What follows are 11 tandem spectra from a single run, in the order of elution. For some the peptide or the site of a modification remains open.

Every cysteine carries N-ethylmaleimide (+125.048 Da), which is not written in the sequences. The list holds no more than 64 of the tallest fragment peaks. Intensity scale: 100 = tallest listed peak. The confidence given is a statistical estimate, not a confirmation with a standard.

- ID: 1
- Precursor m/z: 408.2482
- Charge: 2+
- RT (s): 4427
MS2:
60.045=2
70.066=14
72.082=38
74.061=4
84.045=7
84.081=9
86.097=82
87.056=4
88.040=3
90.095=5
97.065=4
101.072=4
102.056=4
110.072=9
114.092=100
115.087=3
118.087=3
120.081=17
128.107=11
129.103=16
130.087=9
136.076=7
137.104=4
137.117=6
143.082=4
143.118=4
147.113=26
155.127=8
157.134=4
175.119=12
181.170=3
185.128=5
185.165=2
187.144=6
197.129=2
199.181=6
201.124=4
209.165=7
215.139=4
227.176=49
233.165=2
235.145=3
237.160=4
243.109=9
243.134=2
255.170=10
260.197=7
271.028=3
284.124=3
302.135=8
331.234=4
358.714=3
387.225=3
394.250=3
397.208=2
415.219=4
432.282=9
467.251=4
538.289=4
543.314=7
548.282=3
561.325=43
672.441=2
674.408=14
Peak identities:
ion	m/z
y1+	147.113
y2+	260.197
y3+	331.234
y4+	432.282
y5+	561.325
y6+	674.408
b2+	255.170
y1-H2O+	129.103
y1-NH3+	130.087
y5-H2O+	543.314
b2-H2O+	237.160
b4-H2O+	467.251
b5-H2O+	538.289
a1+	114.092
a2+	227.176
AI-CO internal	157.134
AI internal	185.128
IE-CO internal	215.139
IE internal	243.134
ETA-H2O internal	284.124
ETA internal	302.135
IETA internal	415.219
immonium V	72.082
immonium T	74.061
immonium E-H2O	84.045
immonium K-NH3	84.081
immonium L/I	86.097
immonium E	102.056
Possible peptides:
1) (+42.01)-VIETAIK (85%)
2) another sequence or form (15%)
Elemental formula: C37H66N8O12 | Monoisotopic mass: 814.4800 Da | Error: +2.2 ppm

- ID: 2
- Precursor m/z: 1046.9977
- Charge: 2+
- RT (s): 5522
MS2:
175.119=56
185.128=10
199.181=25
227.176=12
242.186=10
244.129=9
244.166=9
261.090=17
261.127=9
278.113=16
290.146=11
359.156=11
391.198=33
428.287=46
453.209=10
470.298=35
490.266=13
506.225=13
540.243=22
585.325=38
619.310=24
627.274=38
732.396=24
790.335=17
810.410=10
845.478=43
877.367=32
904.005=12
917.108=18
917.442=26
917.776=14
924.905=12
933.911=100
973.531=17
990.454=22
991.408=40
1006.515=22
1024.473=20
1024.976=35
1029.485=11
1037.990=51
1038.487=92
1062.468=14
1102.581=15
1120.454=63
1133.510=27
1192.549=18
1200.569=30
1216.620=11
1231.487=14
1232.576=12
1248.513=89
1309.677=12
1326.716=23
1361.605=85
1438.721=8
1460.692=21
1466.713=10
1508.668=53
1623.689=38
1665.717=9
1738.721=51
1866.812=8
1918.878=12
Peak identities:
ion	m/z
y1+	175.119
y2+	290.146
y3+	453.209
y4+	540.243
y5+	627.274
y6+	790.335
y7+	877.367
y8+	991.408
y9+	1120.454
y10+	1248.513
y11+	1361.605
y12+	1508.668
y13+	1623.689
y14+	1738.721
y15+	1866.812
y15++	933.911
y16++	990.454
b2+	227.176
b4+	470.298
b5+	585.325
b6+	732.396
b7+	845.478
b8+	973.531
b9+	1102.581
b10+	1216.620
b12+	1466.713
b16+	1918.878
y10-NH3+	1231.487
y15-H2O++	924.905
a2+	199.181
a12+	1438.721
prec-H2O++	1037.990
prec-NH3++	1038.487
LK internal	242.186
KD internal	244.129
KDD internal	359.156
KDDF internal	506.225
Possible peptides:
1) LLKDDFLQQ(+0.98)NSYSSYDR (99%)
Elemental formula: C92H137N23O33 | Monoisotopic mass: 2091.9749 Da | Error: +2.8 ppm

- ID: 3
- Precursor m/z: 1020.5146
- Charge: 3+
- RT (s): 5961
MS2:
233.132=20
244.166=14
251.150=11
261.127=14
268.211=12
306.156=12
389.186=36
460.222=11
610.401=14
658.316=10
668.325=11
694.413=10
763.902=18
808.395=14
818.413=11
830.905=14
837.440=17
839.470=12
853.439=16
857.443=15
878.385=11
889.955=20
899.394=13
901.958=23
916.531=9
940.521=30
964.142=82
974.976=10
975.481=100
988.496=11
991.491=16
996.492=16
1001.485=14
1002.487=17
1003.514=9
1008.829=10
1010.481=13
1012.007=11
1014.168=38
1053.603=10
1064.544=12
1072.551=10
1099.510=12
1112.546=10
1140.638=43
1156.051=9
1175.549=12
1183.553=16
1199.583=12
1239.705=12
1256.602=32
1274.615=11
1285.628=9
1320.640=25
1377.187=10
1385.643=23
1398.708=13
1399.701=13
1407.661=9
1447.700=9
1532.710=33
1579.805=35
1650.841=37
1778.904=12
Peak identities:
ion	m/z
y6+	694.413
y10+	1112.546
y11+	1199.583
y12+	1256.602
y13+	1385.643
y14+	1532.710
y15++	830.905
y21++	1156.051
y24++	1320.640
y25++	1377.187
y26+++	964.142
y27+++	996.492
b3+	306.156
b12+	1285.628
b13+	1398.708
b14++	763.902
b15++	837.440
b16++	901.958
b27-H2O++	1447.700
prec-H2O+++	1014.168
b13+ M+1	1399.701
Possible peptides:
1) APHLSNKFESSSIKFEGSSESDLSTFVK at M+1 (90%)
Elemental formula: C135H208N34O47 | Monoisotopic mass: 3057.4931 Da

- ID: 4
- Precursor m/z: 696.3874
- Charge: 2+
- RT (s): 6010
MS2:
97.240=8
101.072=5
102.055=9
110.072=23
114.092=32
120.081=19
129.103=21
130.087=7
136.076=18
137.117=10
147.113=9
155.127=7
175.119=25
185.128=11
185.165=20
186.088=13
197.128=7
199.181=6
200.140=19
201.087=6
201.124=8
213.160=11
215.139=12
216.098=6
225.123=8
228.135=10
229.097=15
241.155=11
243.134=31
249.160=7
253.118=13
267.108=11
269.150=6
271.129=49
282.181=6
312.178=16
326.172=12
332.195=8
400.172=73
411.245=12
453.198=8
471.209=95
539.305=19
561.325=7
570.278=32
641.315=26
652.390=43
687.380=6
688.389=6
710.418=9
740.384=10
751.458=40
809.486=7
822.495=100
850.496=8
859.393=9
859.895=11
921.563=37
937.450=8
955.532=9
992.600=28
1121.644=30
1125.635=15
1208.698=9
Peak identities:
ion	m/z
y1+	175.119
y2+	312.178
y3+	411.245
y4+	539.305
y5+	652.390
y6+	751.458
y7+	822.495
y8+	921.563
y9+	992.600
y10+	1121.644
y10++	561.325
b2+	271.129
b3+	400.172
b4+	471.209
b5+	570.278
b6+	641.315
b7+	740.384
b2-H2O+	253.118
b4-H2O+	453.198
a1+	114.092
a2+	243.134
prec-H2O++	687.380
VL-CO internal	185.165
QV-CO internal	200.140
EA internal	201.087
VL internal	213.160
QV internal	228.135
immonium Q	101.072
immonium E	102.055
immonium H	110.072
Possible peptides:
1) (+42.01)-VEEAVAVLQVHR (85%)
2) another sequence or form (15%)
Elemental formula: C61H102N18O19 | Monoisotopic mass: 1390.7569 Da | Error: +2.4 ppm

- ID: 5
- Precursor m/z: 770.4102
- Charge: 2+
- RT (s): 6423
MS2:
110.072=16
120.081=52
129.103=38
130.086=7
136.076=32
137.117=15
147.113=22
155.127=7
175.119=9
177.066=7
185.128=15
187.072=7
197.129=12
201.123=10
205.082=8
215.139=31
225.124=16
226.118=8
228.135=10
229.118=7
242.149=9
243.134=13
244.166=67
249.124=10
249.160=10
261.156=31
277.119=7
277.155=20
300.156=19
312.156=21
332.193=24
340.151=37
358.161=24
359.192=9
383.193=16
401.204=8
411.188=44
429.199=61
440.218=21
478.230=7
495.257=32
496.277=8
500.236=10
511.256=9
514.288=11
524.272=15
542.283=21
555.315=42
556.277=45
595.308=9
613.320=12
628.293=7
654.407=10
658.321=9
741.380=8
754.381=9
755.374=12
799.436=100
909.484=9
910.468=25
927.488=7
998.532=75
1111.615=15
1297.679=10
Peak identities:
ion	m/z
y1+	147.113
y2+	244.166
y3+	359.192
y5+	555.315
y7+	799.436
y8+	927.488
y9+	998.532
y10+	1111.615
y12+	1297.679
b2+	243.134
b3+	358.161
b4+	429.199
b5+	542.283
b6+	613.320
b7+	741.380
y1-H2O+	129.103
y1-NH3+	130.086
y8-H2O+	909.484
y8-NH3+	910.468
b2-H2O+	225.124
b3-H2O+	340.151
b4-H2O+	411.188
b5-H2O+	524.272
b6-H2O+	595.308
a2+	215.139
a4+	401.204
a5+	514.288
AI internal	185.128
DA internal	187.072
PV internal	197.129
LD-CO internal	201.123
QP internal	226.118
LD internal	229.118
LDA internal	300.156
PVD internal	312.156
PFPVD internal	556.277
immonium F	120.081
Possible peptides:
1) Q(+0.98)LDAIAQPFPVDPK (99%)
Elemental formula: C71H110N16O22 | Monoisotopic mass: 1538.7981 Da | Error: +5.1 ppm

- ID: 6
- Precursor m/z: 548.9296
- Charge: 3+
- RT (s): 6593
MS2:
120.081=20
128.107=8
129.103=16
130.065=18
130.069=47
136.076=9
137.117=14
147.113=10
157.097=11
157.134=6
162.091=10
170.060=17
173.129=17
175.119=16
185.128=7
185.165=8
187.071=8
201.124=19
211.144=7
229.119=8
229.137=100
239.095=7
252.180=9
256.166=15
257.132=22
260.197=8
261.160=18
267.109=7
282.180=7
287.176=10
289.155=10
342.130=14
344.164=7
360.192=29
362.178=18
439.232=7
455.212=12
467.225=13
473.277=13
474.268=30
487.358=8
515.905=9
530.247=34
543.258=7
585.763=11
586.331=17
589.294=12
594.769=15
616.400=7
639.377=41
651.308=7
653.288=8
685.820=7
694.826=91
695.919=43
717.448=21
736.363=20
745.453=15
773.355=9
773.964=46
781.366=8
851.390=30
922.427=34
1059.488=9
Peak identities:
ion	m/z
y1+	175.119
y4+	474.268
y5+	589.294
y6+	736.363
y7+	851.390
y8+	922.427
y9+	1059.488
y9++	530.247
y10++	594.769
y11++	651.308
y12++	694.826
b2+	257.132
b3+	344.164
b6++	362.178
b8++	455.212
y10-H2O++	585.763
y12-H2O++	685.820
a2+	229.137
prec-NH3+++	543.258
SI-CO internal	173.129
AD internal	187.071
SI internal	201.124
EH internal	267.109
SIEH internal	467.225
immonium F	120.081
Possible peptides:
1) (+26.02)-VMSIEHADFDGIER (45%)
2) another sequence or form (55%)

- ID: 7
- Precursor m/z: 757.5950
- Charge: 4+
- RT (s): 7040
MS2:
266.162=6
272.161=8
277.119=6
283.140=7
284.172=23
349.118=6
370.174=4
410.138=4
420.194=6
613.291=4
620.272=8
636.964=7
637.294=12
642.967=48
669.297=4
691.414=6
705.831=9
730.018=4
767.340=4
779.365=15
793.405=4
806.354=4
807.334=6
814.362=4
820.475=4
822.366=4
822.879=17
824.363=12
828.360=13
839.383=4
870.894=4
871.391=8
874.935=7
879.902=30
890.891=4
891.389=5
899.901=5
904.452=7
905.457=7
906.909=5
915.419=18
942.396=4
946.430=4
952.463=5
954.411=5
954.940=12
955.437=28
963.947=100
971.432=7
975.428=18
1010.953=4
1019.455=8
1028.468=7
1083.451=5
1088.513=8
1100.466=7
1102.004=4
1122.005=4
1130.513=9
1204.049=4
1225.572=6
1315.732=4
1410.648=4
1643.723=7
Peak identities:
ion	m/z
y2+	284.172
y7+	828.360
y8+	975.428
y9+	1088.513
y10+	1225.572
y10++	613.291
y12+	1410.648
y12++	705.831
y13++	779.365
y14++	822.879
y15++	879.902
y16++	915.419
y17++	963.947
y17+++	642.967
y18++	1028.468
y19++	1102.004
y20++	1130.513
y21++	1204.049
b3+	272.161
b6+	620.272
b7+	767.340
b8+	824.363
b9+	971.432
b10+	1100.466
y2-H2O+	266.162
y14-NH3++	814.362
y15-H2O++	870.894
y15-NH3++	871.391
y16-NH3++	906.909
y17-H2O++	954.940
y17-NH3++	955.437
y18-H2O++	1019.455
y20-NH3++	1122.005
b8-H2O+	806.354
b8-NH3+	807.334
b9-NH3+	954.411
b10-NH3+	1083.451
FE internal	277.119
PAN internal	283.140
SNM(+15.99) internal	349.118
PANS internal	370.174
Possible peptides:
1) SAISNM(+15.99)FGFEPANSFGQHLFSNNNDHK at M+1 (99%)
Elemental formula: C132H188N38O43S | Monoisotopic mass: 3025.3413 Da

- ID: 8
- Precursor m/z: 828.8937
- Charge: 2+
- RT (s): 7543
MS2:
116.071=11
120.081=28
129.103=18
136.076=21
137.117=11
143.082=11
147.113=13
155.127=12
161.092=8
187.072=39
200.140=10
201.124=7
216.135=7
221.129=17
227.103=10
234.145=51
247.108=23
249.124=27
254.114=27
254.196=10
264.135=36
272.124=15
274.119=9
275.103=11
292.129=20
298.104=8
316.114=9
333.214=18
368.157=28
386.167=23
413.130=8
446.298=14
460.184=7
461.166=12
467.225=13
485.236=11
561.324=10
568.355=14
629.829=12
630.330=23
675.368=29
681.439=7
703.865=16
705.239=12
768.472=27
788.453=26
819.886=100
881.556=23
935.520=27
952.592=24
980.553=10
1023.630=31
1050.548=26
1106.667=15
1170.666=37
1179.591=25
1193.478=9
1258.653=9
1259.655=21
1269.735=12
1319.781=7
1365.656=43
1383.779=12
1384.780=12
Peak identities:
ion	m/z
y1+	147.113
y2+	234.145
y3+	333.214
y4+	446.298
y5+	561.324
y6+	675.368
y7+	788.453
y8+	935.520
y9+	1050.548
y10+	1179.591
y12+	1365.656
b2+	292.129
y1-H2O+	129.103
y2-H2O+	216.135
b2-H2O+	274.119
b2-NH3+	275.103
b4-H2O+	460.184
b4-NH3+	461.166
b6-NH3+	705.239
b10-H2O+	1193.478
a2+	264.135
prec-H2O++	819.886
GQ(+0.98) internal	187.072
GQ(+0.98)E-H2O internal	298.104
GQ(+0.98)E internal	316.114
immonium F	120.081
immonium Y	136.076
Possible peptides:
1) QYGQ(+0.98)EDFLNDLVSK (98%)
Elemental formula: C73H109N17O27 | Monoisotopic mass: 1655.7679 Da | Error: +3.0 ppm

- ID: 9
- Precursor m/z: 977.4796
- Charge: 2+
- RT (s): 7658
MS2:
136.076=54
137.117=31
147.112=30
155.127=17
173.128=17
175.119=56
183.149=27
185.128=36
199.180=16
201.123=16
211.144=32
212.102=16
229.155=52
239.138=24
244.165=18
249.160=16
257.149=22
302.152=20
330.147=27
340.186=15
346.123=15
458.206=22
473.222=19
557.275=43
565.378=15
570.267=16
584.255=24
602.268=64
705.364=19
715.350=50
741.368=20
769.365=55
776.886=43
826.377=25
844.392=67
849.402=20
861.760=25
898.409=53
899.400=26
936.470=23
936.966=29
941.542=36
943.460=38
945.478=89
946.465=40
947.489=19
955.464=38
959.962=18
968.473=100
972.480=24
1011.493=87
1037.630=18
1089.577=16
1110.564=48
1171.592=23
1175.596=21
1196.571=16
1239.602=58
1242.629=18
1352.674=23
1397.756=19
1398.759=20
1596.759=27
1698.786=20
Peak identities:
ion	m/z
y1+	175.119
y6+	769.365
y7+	898.409
y8+	1011.493
y9+	1110.564
y10+	1239.602
y11+	1352.674
y12++	741.368
y13+	1596.759
y14++	849.402
b2+	257.149
b4+	473.222
b5+	602.268
b6+	715.350
b7+	844.392
b8+	943.460
y6-CH4SO+	705.364
y8-CH4SO+	947.489
y10-CH4SO+	1175.596
b2-H2O+	239.138
b3-H2O+	340.186
b5-H2O+	584.255
b7-H2O+	826.377
a2+	229.155
prec-CH4SO++	945.478
prec-H2O++	968.473
TDE internal	346.123
Possible peptides:
1) (+42.01)-TLTDELEVIEGM(+15.99)KFDR (80%)
2) another sequence or form (20%)

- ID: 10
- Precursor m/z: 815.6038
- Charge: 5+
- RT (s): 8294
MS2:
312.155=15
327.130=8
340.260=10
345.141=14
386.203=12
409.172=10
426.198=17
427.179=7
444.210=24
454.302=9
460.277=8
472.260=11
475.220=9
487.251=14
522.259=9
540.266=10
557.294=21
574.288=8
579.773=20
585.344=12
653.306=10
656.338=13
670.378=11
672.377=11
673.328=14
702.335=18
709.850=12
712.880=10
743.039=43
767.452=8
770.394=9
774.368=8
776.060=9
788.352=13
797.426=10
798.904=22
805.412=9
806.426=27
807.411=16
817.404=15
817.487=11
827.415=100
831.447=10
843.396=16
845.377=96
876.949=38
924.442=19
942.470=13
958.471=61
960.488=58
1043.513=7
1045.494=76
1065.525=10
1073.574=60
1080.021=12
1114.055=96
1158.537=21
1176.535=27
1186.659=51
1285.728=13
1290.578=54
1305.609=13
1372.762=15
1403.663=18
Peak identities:
ion	m/z
y7+	805.412
y12++	656.338
y13++	712.880
y14++	770.394
y15++	798.904
y16++	827.415
y17++	876.949
y20++	1065.525
y21++	1114.055
y21+++	743.039
y22+++	776.060
b8+	843.396
b9+	942.470
b10+	1043.513
b10++	522.259
b11+	1158.537
b11++	579.773
b12+	1305.609
b12++	653.306
b13++	709.850
b14++	774.368
b17++	924.442
b20++	1080.021
VPD internal	312.155
NVPD internal	426.198
LESN internal	444.210
PDVY internal	475.220
PDVYV internal	574.288
Possible peptides:
1) VNRN(+0.98)GSVDVTDFLESNVPDVYVGGDIANAHIHGLAHDR (75%)
2) VN(+0.98)RNGSVDVTDFLESNVPDVYVGGDIANAHIHGLAHDR (15%)

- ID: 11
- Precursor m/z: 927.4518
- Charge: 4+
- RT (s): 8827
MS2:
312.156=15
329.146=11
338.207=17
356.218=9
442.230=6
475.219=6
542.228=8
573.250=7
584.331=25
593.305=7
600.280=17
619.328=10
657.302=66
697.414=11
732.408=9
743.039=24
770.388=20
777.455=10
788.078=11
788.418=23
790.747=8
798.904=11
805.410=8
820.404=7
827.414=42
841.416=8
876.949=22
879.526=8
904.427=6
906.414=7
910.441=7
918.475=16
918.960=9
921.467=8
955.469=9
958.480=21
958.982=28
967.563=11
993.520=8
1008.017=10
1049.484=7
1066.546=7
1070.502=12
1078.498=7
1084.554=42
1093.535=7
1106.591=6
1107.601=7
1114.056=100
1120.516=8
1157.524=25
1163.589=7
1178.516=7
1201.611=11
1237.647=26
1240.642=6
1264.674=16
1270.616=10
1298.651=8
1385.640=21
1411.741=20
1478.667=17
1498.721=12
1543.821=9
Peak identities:
ion	m/z
y7+	805.410
y11+	1240.642
y14++	770.388
y15++	798.904
y16++	827.414
y17++	876.949
y18++	958.480
y19++	1008.017
y21++	1114.056
y21+++	743.039
y22++	1163.589
b6+	573.250
b10+	1049.484
b11+	1178.516
b14+	1478.667
b32+++	1093.535
b27-NH3++	1385.640
VPD internal	312.156
VGGD internal	329.146
PDVY internal	475.219
y18++ M+1	958.982
Possible peptides:
1) N(+0.98)GSVDVTDFLESNVPDVYVGGDIANAHIHGLAHDR at M+2 (90%)
Elemental formula: C160H242N46O56 | Monoisotopic mass: 3703.7503 Da

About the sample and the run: Sample source (organism): Drosophila melanogaster. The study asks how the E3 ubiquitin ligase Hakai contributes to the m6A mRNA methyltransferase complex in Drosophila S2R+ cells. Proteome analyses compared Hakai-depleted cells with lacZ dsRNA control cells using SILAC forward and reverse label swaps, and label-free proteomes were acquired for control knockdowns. S2R+ cells depleted by dsRNA over 6 days, MG132 for 6 h before RIPA lysis; SILAC heavy/light lysates mixed 1:1, in-gel trypsin digestion, C18 StageTips; LC-MS/MS on Q Exactive Plus, MaxQuant quantification. Sample details: strain: S2R+; material: cells; silac mix: Hakai knockdown (heavy) vs lacZ control knockdown (light), forward. The proteins were cleaved with trypsin. Tandem mass spectra were obtained on Q Exactive Plus by means of HCD fragmentation.